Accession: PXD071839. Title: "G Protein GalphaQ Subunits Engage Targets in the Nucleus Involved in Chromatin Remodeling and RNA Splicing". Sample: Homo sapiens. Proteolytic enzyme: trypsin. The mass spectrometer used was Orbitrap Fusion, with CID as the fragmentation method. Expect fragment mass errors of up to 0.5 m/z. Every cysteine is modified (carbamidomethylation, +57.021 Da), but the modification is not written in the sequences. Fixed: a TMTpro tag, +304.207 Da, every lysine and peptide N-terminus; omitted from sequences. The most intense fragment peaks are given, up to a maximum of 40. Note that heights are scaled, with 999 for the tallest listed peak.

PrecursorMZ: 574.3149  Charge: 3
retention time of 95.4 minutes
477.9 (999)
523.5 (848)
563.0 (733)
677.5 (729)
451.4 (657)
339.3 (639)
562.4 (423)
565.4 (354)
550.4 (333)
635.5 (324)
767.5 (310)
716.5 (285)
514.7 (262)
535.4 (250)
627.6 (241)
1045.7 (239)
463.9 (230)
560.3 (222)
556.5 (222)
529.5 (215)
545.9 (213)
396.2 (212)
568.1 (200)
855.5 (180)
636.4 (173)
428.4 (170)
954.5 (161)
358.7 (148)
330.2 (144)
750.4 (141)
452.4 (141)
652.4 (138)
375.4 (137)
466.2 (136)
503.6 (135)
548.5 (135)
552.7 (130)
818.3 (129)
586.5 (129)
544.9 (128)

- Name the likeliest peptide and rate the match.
  LYCNVDSNK
Match confidence: confident

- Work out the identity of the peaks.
  375.4 y4-H2O++ | 428.4 b4++ | 451.4 y1 | 452.4 y1 isotope | 477.9 b5++ | 535.4 b6++ | 548.5 y2-NH3 | 565.4 y2 | 652.4 y3 or y8++ | 767.5 y4 | 855.5 b4 | 954.5 b5